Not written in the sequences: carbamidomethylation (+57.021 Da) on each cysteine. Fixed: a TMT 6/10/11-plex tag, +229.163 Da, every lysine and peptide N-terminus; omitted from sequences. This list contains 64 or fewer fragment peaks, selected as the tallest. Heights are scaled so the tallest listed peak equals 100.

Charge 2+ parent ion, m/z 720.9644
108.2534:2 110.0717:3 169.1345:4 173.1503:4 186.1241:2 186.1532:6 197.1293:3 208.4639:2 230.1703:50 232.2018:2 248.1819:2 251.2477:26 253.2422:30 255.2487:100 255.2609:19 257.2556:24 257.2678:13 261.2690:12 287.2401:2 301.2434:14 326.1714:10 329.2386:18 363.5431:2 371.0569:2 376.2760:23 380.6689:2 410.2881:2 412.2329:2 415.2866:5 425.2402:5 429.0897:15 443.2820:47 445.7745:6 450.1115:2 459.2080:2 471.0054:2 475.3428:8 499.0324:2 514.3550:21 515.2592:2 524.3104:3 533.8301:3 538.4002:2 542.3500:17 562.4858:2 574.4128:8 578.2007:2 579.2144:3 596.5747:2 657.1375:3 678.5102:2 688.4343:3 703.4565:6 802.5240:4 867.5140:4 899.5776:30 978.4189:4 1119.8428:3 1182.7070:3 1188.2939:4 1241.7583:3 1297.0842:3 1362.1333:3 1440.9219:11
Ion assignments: y1 +K at 376.2760, y2 +V at 475.3428, y3 +V at 574.4128, y4 +E at 703.4565, y5 +V at 802.5240, y6 +P at 899.5776, b1 +V at 329.2386, b2 +N at 443.2820, b3 +V at 542.3500, b6 +PVE at 867.5140, a1 at 301.2434, a2 at 415.2866, a3 at 514.3550, precursor at 1440.9219, int(PVE) at 326.1714, int(VPVE) at 425.2402, int(PVEVV) at 524.3104, whole tag at 230.1703
Peptide matches:
1. VNVPVEVVK (confidence 99%)
Modifications: only the fixed ones; Calculated monoisotopic mass: 1439.9117 Da; Share of listed intensity explained: 45%; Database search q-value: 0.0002; Protein: Solute carrier family 13 member 5a (A0A3Q2E0U1); Protein positions: 170-178; Protein's organism: Cyprinodon variegatus; Observed mass: 1439.914 Da

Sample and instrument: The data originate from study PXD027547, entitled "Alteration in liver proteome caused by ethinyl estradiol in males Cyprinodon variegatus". Source organism: Cyprinodon variegatus. Sample details: run type: fraction series; material: liver; sex: male; TMT mix: 5 ethinyl estradiol 100 ng/L pools and 5 solvent control (DMSO) pools; time: 7 days exposure. For digestion, trypsin was used. Data were collected on LTQ Orbitrap Elite.